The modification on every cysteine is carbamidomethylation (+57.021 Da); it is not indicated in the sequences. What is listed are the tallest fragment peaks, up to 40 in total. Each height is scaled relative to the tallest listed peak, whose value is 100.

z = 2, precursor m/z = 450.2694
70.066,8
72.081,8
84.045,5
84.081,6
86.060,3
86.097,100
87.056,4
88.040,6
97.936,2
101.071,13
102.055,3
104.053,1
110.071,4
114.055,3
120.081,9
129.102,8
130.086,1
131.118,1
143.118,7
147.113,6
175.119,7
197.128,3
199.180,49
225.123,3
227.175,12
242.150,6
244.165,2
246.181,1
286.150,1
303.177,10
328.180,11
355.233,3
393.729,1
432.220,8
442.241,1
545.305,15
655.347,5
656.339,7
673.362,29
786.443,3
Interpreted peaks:
- 175.119: y1 +R
- 303.177: y2 +Q
- 432.220: y3 +E
- 545.305: y4 +L
- 673.362: y5 +Q
- 786.443: y6 +I
- 393.729: y6^2
- 227.175: b2 +II
- 355.233: b3 +Q
- 286.150: y2-17
- 655.347: y5-18
- 656.339: y5-17
- 328.180: y5-18^2
- 199.180: a2
- 242.150: IQ internal
- 84.045: immonium E-18
- 86.097: immonium L/I
- 101.071: immonium Q
- 102.055: immonium E
Putative peptide: IIQLEQR
Reliability: high
Also possible: n/a
Modifications: none; Calculated mass: 898.5236 Da; Explained intensity: 77%; Bonds covered: 6 of 6; Protein: Uncharacterized protein (NEMVEDRAFT_v1g243071, A7S5U8); Stretches of unproven order: none

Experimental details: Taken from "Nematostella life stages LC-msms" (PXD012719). Biological source: Nematostella vectensis. Protein cleavage by trypsin. Fragment spectra were generated by HCD and measured on Q Exactive.